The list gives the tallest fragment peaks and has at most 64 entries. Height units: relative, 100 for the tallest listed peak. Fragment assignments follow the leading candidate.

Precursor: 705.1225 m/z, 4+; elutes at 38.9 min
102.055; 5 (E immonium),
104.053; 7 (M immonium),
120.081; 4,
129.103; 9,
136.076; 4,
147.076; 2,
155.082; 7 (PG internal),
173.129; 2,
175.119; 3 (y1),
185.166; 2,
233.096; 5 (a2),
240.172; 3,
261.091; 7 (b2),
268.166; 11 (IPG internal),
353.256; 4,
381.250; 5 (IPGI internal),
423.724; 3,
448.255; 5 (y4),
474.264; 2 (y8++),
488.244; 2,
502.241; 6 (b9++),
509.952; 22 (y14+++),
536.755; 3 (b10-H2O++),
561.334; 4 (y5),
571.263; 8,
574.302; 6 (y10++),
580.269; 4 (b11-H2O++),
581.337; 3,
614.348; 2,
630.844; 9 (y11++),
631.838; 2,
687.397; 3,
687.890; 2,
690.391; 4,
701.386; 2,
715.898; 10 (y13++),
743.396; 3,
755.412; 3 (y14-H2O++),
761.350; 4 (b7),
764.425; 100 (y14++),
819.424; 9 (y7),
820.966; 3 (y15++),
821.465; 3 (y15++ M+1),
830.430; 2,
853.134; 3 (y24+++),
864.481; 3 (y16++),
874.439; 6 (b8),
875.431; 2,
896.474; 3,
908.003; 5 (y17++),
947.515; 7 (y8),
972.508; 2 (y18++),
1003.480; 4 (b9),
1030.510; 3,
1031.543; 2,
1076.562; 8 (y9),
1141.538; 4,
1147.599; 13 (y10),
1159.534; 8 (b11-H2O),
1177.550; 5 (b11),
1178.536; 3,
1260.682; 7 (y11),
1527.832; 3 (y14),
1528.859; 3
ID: MESVKDALESSIPGIIAEKEEISSVR - firm, 99%
Modifications: none
Theoretical neutral mass: 2816.4477 Da
Explained intensity: 78%
Bond coverage: 16 of 25
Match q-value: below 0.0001
Protein: 3-dehydroquinate synthase (aroB', Q6M1B0)
Position in protein: 17-42
Residues whose order the peaks leave open: M1-E2, S3-A7, G14-I15, S23-V25

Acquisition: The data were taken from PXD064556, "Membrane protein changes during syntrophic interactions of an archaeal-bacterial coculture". The study covers Nitratidesulfovibrio vulgaris str. Hildenborough and Methanococcus maripaludis S2. The peptides come from proteins digested with trypsin. How were the spectra acquired? On Orbitrap Exploris 480, using HCD.